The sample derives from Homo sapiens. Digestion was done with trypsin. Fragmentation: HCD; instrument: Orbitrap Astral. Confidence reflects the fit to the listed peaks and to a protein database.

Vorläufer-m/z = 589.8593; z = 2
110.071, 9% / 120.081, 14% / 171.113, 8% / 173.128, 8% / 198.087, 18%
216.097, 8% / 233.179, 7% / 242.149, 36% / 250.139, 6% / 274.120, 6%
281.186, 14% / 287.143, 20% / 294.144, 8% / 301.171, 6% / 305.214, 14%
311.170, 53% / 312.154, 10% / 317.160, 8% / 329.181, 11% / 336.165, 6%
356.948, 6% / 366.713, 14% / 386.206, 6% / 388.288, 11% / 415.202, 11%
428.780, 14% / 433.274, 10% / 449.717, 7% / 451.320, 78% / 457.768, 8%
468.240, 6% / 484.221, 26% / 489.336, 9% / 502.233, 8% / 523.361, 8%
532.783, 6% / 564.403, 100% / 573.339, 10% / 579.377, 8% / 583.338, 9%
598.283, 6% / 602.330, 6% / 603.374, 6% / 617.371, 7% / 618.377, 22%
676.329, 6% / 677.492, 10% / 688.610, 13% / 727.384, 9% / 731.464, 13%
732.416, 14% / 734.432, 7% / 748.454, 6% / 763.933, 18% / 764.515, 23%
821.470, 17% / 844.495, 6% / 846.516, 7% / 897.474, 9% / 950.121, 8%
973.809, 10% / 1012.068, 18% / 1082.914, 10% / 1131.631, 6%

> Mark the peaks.
y1 +K[+304.2071] 451.32; y2 +L 564.40; y3 +L 677.49; y4 +S 764.52; b2 +[+42.0106]-ML 287.14; b3 +Q 415.20; b4 +S 502.23; b4-H2O 484.22; b5-NH3 598.28; int. LQS-H2O 311.17; int. LQS 329.18; cleaved tag 305.21

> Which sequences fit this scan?
#1 [+42.0106]-MLQSLLK[+304.2071]	85%
#2 [+42.0106]-MLQSIIK[+304.2071]	10%

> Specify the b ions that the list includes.
b2, b3 and b4.

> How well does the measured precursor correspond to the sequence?
Taking 589.8605 as the calculated m/z, the error equals -2.1 ppm.